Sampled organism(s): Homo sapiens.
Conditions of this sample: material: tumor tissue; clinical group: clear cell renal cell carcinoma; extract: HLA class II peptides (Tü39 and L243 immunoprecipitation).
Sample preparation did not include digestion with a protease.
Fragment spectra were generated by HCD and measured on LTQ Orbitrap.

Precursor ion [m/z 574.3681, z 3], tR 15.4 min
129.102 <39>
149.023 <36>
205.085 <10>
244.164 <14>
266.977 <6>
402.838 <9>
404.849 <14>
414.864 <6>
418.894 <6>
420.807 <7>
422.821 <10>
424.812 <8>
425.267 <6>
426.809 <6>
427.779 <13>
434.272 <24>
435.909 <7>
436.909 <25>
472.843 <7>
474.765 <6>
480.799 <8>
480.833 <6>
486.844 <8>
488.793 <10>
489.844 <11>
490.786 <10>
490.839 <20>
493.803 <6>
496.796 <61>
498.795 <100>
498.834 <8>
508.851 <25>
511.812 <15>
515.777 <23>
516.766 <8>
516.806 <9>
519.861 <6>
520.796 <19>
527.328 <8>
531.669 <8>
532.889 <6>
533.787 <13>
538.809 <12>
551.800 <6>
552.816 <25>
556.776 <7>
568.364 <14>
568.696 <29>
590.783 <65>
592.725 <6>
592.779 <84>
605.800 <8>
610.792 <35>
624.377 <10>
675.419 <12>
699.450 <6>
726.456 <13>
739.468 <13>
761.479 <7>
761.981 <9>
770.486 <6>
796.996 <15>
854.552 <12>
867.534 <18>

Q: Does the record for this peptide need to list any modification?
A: No reportable modification.

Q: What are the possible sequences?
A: KAGAAKAKKPAGAAKKPK
How sure: highly likely, 90%
Other contenders: KKAGAAKAKKPAGAAKKP, less likely, 5%
Another sequence also explains some of the peaks.

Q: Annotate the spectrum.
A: y1-H2O at 129.102; y2 at 244.164; b9²⁺ at 427.779; y9²⁺ at 434.272; b6 at 527.328; y17³⁺ at 531.669; p-H2O³⁺ at 568.364; p-NH3³⁺ at 568.696; b15²⁺ at 675.419; y7 at 699.450; b8 at 726.456; b16²⁺ at 739.468; y16²⁺ at 761.479; y16²⁺+i at 761.981; y8 at 770.486; y17²⁺ at 796.996; b9 at 854.552; y9 at 867.534